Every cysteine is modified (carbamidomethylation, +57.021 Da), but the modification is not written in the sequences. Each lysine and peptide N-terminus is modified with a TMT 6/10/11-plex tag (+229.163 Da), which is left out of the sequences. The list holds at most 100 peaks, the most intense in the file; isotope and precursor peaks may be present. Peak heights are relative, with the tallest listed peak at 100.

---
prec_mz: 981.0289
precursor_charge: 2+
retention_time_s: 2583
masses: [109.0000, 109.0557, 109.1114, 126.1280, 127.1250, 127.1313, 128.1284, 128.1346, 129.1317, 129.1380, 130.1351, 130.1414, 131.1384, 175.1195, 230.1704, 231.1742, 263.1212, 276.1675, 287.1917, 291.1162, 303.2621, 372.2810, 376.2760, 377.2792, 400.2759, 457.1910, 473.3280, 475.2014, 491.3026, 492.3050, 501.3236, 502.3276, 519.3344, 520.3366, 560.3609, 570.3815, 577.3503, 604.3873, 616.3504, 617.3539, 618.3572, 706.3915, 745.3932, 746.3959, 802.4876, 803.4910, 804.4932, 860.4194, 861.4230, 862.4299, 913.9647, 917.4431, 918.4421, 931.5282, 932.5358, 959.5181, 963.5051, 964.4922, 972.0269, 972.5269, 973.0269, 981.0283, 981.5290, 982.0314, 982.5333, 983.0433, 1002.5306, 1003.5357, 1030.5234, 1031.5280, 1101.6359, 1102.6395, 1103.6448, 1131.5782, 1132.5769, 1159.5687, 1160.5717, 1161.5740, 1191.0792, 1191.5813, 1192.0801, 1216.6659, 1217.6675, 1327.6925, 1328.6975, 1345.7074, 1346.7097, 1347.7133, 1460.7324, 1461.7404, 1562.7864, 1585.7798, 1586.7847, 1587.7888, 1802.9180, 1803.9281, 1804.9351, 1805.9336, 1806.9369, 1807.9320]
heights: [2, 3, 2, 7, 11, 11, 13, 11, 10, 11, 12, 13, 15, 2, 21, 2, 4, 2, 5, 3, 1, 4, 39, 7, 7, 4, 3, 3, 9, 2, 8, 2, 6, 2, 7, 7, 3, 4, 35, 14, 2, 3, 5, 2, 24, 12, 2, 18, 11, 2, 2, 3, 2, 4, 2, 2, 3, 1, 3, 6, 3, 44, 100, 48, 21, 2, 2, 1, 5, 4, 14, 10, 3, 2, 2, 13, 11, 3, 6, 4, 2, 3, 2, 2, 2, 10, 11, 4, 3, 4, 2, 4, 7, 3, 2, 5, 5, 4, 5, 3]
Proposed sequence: GLTDEDGLEPTIDK
Assignment confidence: very strong
Close rivals: none in contention
Mods: only the fixed ones
Formula: C79[13C]8H143N17[15N]2O31
Calculated monoisotopic mass: 1960.0406 Da
Protein: Inter-alpha-trypsin inhibitor heavy chain H1 (Itih1, Q61702)
Measured neutral mass: 1960.043 Da
Fragment assignments: 126.13 -> tag reporter, 127.13 -> tag reporter, 127.13 -> tag reporter, 128.13 -> tag reporter, 128.13 -> tag reporter, 129.13 -> tag reporter, 129.14 -> tag reporter, 130.14 -> tag reporter, 130.14 -> tag reporter, 131.14 -> tag reporter, 230.17 -> whole tag, 231.17 -> whole tag isotope, 287.19 -> b1, 372.28 -> a2, 376.28 -> y1, 377.28 -> y1 isotope, 400.28 -> b2, 473.33 -> a3, 491.30 -> y2, 492.31 -> y2 isotope, 501.32 -> b3, 502.33 -> b3 isotope, 604.39 -> y3, 616.35 -> b4, 617.35 -> b4 isotope, 618.36 -> b4 2nd isotope, 745.39 -> b5, 746.40 -> b5 isotope, 802.49 -> y5, 803.49 -> y5 isotope, 804.49 -> y5 2nd isotope, 860.42 -> b6, 861.42 -> b6 isotope, 862.43 -> b6 2nd isotope, 917.44 -> b7, 918.44 -> b7 isotope, 931.53 -> y6, 932.54 -> y6 isotope, 972.03 -> precursor-H2O++, 972.53 -> precursor-H2O++ isotope, 973.03 -> precursor-H2O++ 2nd isotope, 981.03 -> precursor++, 981.53 -> precursor++ isotope, 982.03 -> precursor++ 2nd isotope, 982.53 -> precursor++ 3rd isotope, 1002.53 -> a8, 1003.54 -> a8 isotope, 1030.52 -> b8, 1031.53 -> b8 isotope, 1101.64 -> y8, 1102.64 -> y8 isotope, 1103.64 -> y8 2nd isotope, 1131.58 -> a9, 1132.58 -> a9 isotope, 1159.57 -> b9, 1160.57 -> b9 isotope, 1161.57 -> b9 2nd isotope, 1216.67 -> y9, 1217.67 -> y9 isotope, 1327.69 -> y10-H2O, 1328.70 -> y10-H2O isotope, 1345.71 -> y10, 1346.71 -> y10 isotope, 1347.71 -> y10 2nd isotope, 1460.73 -> y11, 1461.74 -> y11 isotope, 1585.78 -> b13, 1586.78 -> b13 isotope, 1587.79 -> b13 2nd isotope

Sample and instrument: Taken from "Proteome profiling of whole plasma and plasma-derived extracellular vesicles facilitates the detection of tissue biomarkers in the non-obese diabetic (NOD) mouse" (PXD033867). Organism of origin: Mus musculus. Sample details: strain: NOD; fraction: HiRIEF fraction 02. Peptides were produced with trypsin as the protease. Fragmentation was carried out by HCD, with Q Exactive HF as the instrument.